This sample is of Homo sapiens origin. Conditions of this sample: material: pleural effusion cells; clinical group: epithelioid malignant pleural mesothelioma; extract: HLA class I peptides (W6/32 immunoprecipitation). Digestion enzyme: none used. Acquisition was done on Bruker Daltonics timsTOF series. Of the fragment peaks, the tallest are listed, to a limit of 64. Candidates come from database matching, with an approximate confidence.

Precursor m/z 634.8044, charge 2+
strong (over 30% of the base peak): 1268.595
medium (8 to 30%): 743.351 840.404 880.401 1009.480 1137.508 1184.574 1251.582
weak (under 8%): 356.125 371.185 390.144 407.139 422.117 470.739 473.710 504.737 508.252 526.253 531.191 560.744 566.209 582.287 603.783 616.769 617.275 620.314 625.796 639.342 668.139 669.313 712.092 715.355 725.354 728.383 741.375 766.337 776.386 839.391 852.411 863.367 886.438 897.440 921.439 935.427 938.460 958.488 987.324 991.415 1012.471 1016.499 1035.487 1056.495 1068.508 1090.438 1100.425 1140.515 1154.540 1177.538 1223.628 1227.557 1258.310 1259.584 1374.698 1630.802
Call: KENEELHQEL
Estimated confidence: almost certain
Mods: none
Calculated monoisotopic mass: 1267.6044 Da
Backbone bonds with an ion: 7 of 9
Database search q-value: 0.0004
Protein: Centrosomal protein of 89 kDa (CEP89, Q96ST8)
Species: Homo sapiens
Order not fixed by the main ion series: E2-N3
Ion assignments: y3-H2O at 371.185, b8++ at 504.737, y4-H2O at 508.252, y4 at 526.253, b9-NH3++ at 560.744, parent-H2O++ at 625.796, y5 at 639.342, a6 at 715.355, b6-H2O at 725.354, b6 at 743.351, a7 at 852.411, b7-NH3 at 863.367, b7 at 880.401, y7 at 897.440, b9 at 1137.508, y9 at 1140.515, parent at 1268.595
Another precursor seems to contribute: LSEVNRTGTQY (2+), giving y7 at 839.391, y8 at 938.460, b9 at 958.488, y10 at 1154.540